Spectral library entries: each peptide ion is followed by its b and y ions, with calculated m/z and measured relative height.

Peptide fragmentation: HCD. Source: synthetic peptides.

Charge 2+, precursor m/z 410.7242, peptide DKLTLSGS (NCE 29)
106.05	999	y1
163.07	704	y2
244.13	263	b2
250.10	210	y3
357.21	242	b3
363.19	126	y4
458.26	358	b4
464.24	63	y5
571.34	358	b5
577.32	32	y6
658.38	168	b6
715.40	116	b7

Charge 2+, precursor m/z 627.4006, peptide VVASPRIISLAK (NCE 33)
147.11	999	y1
199.14	649	b2
218.15	649	y2
270.18	160	b3
331.23	100	y3
357.21	30	b4
418.27	160	y4
418.77	20	b8 2+
449.30	30	y8 2+
462.29	60	b9 2+
492.81	90	y9 2+
528.33	240	y10 2+
531.35	30	y5
577.87	350	y11 2+
723.45	50	b7
836.54	120	b8
897.59	180	y8
923.57	290	b9
984.62	180	y9
1036.65	470	b10
1055.66	779	y10
1107.69	559	b11
1154.73	70	y11

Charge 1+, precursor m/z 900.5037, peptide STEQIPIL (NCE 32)
189.09	230	b2
245.19	60	y2
318.13	210	b3
342.24	609	y3
446.19	999	b4
455.32	50	y4
559.27	270	b5

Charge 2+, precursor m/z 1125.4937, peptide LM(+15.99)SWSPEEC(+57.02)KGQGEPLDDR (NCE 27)
175.12	330	y1
261.13	250	b2
290.15	759	y2
348.16	200	b3
405.17	130	y3
534.24	50	b4
615.31	999	y5
621.27	100	b5
637.79	40	y11 2+
744.35	50	y6
801.37	340	y7
815.36	589	y14 2+
858.88	440	y15 2+
929.43	120	y8
951.92	280	y16 2+
986.45	679	y9
995.43	509	y17 2+
1068.95	100	y18 2+
1114.55	200	y10
1264.53	80	b10
1274.58	300	y11
1403.62	170	y12
1449.61	90	b12
1506.64	40	b13
1532.66	70	y13
1629.72	909	y14
1635.68	190	b14
1716.75	360	y15
1960.84	150	b17
1989.86	60	y17

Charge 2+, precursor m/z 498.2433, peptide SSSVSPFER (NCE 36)
175.07	150	b2
175.12	200	y1
262.10	40	b3
274.64	100	y4 2+
304.16	40	y2
318.16	30	y5 2+
361.17	10	b4
451.23	80	y3
548.28	549	y4
635.31	999	y5
734.38	240	y6
821.42	410	y7
908.45	30	y8

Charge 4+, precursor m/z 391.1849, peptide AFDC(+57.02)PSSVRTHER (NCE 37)
175.12	649	y1
219.11	150	b2
221.11	10	y3 2+
304.16	90	y2
334.14	80	b3
349.69	10	y5 2+
356.86	40	y9 3+
399.22	90	y6 2+
441.22	140	y3
442.74	350	y7 2+
486.25	579	y8 2+
534.78	999	y9 2+
542.27	190	y4
614.80	160	y10 2+
672.31	50	y11 2+

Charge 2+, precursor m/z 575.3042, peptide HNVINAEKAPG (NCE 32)
173.09	999	y2
244.13	180	y3
252.11	230	b2
325.17	10	b6 2+
351.18	160	b3
372.22	30	y4
400.22	20	y8 2+
453.74	10	b8 2+
464.26	130	b4
489.26	350	b9 2+
537.79	30	b10 2+
578.30	100	b5
649.34	150	b6
686.35	10	y7
778.38	380	b7
799.43	20	y8
898.50	10	y9
906.48	150	b8
977.52	220	b9
1012.54	30	y10

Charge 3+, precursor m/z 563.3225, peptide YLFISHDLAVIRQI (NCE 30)
132.10	60	y1
277.15	250	b2
314.71	20	y5 2+
416.26	120	y3
424.22	30	b3
438.72	30	b7 2+
529.35	220	y4
532.81	160	y9 2+
576.33	300	y10 2+
628.41	140	y5
632.87	150	y11 2+
699.45	180	y6
706.41	999	y12 2+
762.95	230	y13 2+
812.54	120	y7
876.43	40	b7
927.56	150	y8
1060.55	30	b9
1064.62	30	y9
1151.65	90	y10

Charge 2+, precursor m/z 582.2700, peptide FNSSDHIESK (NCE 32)
147.11	220	y1
234.14	470	y2
262.12	689	b2
349.15	130	b3
363.19	230	y3
408.20	60	y7 2+
451.71	140	y8 2+
476.27	290	y4
508.74	150	y9 2+
613.33	559	y5
688.27	130	b6
728.36	410	y6
815.39	400	y7
902.42	999	y8
930.40	70	b8
1016.46	280	y9

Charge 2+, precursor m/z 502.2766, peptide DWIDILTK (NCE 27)
147.11	30	y1
248.16	100	y2
302.11	480	b2
361.24	70	y3
415.20	20	b3
444.76	20	y7 2+
474.33	100	y4
530.22	20	b4
589.36	420	y5
702.44	999	y6

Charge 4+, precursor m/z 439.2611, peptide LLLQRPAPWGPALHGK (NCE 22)
204.13	21	y2
227.18	227	b2
311.69	185	y6 2+
312.71	10	b5 2+
321.51	31	y9 3+
340.20	134	y7 2+
341.19	31	y3
396.76	21	b7 2+
429.58	21	y12 3+
433.24	10	y8 2+
472.26	103	y13 3+
481.76	134	y9 2+
509.96	999	y14 3+
525.31	51	y5
547.65	237	y15 3+
565.81	31	y11 2+
566.83	51	b10 2+
622.37	175	y6
643.86	31	y12 2+
679.39	185	y7
707.89	82	y13 2+
764.43	21	y14 2+
792.51	21	b7
865.47	41	y8
962.52	10	y9